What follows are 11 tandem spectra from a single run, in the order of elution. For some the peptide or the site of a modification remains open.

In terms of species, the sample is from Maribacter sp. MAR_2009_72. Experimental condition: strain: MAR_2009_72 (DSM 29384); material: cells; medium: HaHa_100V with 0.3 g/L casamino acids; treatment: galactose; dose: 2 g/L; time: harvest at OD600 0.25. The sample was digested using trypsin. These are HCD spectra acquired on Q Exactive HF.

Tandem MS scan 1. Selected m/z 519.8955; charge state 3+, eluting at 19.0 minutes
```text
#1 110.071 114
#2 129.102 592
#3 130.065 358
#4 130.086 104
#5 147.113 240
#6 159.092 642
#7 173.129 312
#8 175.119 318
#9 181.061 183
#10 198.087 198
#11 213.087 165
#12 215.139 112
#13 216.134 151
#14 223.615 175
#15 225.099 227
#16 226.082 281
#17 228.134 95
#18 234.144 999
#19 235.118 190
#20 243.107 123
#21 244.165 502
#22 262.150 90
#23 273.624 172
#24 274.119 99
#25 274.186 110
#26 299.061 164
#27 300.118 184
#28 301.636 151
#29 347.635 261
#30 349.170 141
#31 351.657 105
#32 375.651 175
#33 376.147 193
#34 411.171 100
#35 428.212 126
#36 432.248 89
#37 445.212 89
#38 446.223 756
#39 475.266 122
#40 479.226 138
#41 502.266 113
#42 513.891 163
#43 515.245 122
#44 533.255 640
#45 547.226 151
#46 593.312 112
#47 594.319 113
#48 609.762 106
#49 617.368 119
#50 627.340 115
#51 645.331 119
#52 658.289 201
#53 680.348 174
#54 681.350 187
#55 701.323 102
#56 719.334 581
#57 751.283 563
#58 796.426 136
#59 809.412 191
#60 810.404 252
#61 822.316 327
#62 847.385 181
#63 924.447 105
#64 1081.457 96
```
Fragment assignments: nothing assigned
Peptide candidates: none found

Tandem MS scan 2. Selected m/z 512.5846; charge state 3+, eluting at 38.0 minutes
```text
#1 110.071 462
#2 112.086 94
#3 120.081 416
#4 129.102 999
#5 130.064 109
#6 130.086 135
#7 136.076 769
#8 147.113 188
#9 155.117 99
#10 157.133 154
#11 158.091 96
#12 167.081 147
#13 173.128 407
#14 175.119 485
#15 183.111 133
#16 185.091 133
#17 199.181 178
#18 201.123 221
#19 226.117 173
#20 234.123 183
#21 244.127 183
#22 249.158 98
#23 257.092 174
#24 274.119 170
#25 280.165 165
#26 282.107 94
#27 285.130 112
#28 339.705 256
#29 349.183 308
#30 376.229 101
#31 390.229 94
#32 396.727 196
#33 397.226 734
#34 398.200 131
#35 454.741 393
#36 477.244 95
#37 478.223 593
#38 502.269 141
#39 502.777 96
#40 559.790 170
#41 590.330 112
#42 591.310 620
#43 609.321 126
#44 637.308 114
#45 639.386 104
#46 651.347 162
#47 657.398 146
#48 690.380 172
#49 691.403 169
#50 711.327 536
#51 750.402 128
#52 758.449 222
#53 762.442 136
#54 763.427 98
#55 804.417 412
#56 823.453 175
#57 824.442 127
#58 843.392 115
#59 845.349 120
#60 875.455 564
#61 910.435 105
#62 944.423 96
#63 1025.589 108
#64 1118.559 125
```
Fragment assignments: nothing assigned
Peptide candidates: unknown

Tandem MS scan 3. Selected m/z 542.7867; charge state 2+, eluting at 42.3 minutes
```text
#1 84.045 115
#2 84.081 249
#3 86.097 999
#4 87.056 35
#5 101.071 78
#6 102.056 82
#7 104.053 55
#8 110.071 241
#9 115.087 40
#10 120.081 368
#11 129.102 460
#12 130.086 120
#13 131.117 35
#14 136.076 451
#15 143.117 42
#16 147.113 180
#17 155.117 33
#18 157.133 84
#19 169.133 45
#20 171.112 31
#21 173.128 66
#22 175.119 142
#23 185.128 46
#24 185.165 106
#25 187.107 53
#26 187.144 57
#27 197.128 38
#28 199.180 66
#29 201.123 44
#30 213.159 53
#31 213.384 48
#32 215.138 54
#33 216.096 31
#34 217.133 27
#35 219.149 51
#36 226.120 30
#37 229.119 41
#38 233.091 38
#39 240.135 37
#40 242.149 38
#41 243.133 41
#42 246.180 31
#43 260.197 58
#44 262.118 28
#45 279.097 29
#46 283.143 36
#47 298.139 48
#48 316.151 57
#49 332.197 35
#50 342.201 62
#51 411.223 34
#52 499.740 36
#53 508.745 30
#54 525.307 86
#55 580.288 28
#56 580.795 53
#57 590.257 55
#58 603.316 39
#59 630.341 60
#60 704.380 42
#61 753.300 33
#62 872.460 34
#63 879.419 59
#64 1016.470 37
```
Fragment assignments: nothing assigned
Peptide candidates: unidentified

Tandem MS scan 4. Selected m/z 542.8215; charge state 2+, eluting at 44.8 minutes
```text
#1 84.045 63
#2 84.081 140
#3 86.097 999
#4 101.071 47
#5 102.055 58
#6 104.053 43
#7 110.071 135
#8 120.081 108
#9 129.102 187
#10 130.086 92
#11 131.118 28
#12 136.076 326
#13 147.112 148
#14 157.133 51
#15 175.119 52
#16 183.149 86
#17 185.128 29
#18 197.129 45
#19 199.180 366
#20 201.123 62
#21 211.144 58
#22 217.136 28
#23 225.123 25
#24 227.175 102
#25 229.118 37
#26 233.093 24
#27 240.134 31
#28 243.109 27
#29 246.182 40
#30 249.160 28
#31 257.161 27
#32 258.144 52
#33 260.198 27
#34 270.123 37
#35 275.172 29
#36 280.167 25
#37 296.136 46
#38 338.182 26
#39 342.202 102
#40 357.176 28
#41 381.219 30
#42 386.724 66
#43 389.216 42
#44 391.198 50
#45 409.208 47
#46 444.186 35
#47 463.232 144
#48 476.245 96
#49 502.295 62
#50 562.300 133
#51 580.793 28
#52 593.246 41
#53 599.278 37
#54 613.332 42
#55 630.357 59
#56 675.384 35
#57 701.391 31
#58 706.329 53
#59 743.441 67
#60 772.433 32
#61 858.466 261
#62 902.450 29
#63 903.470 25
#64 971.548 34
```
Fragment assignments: imm L/I (86.097), a2 (199.180), y7 (858.466), y1-H2O (129.102), y1 (147.112), imm K-NH3 (84.081), b2 (227.175), b3 (342.202), y1-NH3 (130.086), y6 (743.441), imm Q-NH3 (84.045), internal LD-CO (201.123), y4 (502.295), y5 (630.357), imm Q (101.071), y5-NH3 (613.332), internal LD (229.118), y8 (971.548), internal DIQ (357.176), y2 (260.198), internal QN (243.109)
Peptide candidates: {"LLDIQNQIK": "95%"}

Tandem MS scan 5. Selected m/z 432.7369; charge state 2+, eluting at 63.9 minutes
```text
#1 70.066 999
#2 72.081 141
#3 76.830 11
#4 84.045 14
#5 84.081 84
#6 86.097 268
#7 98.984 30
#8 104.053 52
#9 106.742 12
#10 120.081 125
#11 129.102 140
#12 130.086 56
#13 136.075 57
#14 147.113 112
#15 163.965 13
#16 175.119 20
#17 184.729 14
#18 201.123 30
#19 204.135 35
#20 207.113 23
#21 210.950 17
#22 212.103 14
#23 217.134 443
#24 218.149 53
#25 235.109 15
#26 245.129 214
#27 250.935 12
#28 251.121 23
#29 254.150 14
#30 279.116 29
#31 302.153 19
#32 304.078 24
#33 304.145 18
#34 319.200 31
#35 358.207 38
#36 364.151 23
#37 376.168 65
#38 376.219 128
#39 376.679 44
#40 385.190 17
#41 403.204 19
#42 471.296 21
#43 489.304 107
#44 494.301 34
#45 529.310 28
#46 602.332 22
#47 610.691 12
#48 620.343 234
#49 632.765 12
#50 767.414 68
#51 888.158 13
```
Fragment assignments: nothing assigned
Peptide candidates: no peptide assigned

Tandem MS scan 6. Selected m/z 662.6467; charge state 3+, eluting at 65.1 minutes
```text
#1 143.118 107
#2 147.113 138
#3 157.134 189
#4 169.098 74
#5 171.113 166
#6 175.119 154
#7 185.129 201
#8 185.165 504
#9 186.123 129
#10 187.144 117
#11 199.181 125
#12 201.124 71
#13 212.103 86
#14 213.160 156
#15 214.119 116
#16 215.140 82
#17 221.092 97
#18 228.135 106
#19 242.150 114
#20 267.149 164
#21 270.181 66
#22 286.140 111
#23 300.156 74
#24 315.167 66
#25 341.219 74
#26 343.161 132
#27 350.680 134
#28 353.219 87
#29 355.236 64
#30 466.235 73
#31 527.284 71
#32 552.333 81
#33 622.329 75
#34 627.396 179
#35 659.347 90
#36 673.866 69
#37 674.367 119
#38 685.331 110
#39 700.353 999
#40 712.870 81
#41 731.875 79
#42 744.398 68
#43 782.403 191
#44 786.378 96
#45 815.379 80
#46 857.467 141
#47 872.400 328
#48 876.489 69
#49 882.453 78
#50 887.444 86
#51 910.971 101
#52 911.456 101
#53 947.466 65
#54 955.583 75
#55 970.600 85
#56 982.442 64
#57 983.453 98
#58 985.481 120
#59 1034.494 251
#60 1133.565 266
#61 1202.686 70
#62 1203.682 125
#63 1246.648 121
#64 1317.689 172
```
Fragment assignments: nothing assigned
Peptide candidates: no confident match

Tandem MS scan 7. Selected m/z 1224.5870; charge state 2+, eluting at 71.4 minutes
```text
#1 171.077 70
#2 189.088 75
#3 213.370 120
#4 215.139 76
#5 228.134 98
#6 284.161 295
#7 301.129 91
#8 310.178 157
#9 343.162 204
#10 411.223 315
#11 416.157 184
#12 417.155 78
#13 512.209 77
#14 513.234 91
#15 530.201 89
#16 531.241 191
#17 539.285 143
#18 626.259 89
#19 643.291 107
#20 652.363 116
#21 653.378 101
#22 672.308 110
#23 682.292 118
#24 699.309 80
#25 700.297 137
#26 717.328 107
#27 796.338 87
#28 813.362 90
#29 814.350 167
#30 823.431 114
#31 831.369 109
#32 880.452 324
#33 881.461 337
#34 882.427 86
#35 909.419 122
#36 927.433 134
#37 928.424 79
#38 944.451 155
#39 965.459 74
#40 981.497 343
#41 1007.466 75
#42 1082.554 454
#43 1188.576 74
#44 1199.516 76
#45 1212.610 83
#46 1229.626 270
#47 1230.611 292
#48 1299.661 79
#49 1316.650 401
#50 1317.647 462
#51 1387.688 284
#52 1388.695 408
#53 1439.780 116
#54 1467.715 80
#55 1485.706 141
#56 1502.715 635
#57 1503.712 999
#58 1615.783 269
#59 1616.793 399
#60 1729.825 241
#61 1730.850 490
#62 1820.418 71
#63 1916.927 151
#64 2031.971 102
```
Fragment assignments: nothing assigned
Peptide candidates: unknown
A peptide near this m/z would explain some peaks: STINDWNIDASFTTGGNLQTYK, charge 2, m/z 1223.59; its peaks: b2 (189.088), y2 (310.178), y3 (411.223), b5 (531.241), y4 (539.285), y5 (652.363), y7 (823.431), b7 (831.369), y8 (880.452), b8 (944.451), y9 (981.497), y10 (1082.554), y12 (1316.650), y13 (1387.688), y14 (1502.715)

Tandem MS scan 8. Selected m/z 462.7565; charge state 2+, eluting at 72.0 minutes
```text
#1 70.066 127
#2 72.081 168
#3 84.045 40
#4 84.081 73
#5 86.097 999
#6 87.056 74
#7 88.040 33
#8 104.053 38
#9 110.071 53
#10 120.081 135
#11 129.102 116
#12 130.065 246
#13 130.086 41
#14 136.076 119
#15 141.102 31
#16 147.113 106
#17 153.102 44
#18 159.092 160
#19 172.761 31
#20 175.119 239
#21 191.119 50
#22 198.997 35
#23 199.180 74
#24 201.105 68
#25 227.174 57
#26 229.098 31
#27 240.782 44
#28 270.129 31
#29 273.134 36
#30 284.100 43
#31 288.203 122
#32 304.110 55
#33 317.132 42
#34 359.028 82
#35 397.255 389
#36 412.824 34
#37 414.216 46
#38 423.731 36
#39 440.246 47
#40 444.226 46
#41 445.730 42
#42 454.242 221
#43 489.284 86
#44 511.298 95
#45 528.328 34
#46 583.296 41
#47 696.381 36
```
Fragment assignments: nothing assigned
Peptide candidates: unknown

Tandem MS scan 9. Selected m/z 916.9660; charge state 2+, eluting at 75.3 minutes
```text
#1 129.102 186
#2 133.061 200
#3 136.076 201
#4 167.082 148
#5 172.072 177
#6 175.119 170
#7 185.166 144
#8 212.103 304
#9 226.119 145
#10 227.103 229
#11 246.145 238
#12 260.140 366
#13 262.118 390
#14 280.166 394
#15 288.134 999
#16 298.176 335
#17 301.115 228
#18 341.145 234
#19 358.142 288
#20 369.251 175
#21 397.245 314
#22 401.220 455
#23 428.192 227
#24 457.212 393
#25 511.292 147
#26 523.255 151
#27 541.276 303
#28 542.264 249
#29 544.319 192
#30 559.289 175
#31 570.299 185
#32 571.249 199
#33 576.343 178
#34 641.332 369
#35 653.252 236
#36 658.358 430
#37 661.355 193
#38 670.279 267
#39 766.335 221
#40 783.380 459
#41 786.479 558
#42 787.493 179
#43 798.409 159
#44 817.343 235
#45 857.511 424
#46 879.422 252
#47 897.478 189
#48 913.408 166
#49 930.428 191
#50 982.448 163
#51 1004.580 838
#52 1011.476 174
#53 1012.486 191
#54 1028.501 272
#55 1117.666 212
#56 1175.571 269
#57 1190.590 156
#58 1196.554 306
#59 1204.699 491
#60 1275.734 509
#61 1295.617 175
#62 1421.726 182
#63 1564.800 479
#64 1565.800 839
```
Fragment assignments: b6 (658.358), b2 (262.118), b6-NH3 (641.332), b5-H2O (541.276), y9 (1028.501), y10 (1175.571), b5-NH3 (542.264), y2 (246.145), b4-H2O (428.192), y1 (133.061), y9-NH3 isotope (1012.486), b5 (559.289), y9-NH3 (1011.476)
Peptide candidates: {"FNPSLVFPNETNNLLN": "90%"}
Further peaks fit a co-eluting peptide: GNISSVASIFAPIAGSITK, charge 2, m/z 917.01; its peaks: b2 (172.072), y9 (857.511), y10 (1004.580), y11 (1117.666), y12 (1204.699), y13 (1275.734)

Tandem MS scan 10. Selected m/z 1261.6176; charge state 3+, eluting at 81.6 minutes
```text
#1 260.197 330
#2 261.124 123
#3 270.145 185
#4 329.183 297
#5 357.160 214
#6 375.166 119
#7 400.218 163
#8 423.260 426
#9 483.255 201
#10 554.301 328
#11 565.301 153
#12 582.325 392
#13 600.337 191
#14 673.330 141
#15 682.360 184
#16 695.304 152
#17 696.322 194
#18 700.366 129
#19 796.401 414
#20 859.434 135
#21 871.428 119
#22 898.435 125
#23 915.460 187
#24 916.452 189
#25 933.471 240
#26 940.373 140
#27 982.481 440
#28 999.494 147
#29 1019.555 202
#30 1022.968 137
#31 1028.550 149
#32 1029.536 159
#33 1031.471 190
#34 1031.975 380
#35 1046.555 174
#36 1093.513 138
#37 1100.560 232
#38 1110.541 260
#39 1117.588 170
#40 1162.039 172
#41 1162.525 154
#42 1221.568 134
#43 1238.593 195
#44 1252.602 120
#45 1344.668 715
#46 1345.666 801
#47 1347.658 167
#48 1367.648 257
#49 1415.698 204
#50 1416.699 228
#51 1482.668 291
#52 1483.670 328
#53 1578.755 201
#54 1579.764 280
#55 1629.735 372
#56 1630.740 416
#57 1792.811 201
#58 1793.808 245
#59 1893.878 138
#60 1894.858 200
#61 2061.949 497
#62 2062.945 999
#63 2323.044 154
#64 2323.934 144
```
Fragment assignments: nothing assigned
Peptide candidates: unassigned

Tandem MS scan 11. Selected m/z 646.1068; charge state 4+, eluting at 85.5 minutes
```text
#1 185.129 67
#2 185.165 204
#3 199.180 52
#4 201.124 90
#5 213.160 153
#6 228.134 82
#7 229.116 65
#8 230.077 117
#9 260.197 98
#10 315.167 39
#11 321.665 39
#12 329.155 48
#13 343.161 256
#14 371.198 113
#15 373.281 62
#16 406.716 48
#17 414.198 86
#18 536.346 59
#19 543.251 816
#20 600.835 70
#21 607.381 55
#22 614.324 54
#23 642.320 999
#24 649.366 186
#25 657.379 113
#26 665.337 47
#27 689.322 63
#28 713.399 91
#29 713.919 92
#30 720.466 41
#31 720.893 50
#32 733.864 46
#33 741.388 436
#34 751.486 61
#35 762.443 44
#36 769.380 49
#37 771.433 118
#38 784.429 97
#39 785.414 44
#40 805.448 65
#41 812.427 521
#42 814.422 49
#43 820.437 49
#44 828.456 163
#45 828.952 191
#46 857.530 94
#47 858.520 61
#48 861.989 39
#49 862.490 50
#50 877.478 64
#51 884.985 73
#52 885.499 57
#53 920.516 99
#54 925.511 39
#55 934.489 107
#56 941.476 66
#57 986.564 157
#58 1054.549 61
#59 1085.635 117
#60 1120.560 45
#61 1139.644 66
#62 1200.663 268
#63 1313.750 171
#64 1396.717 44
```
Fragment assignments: nothing assigned
Peptide candidates: unidentified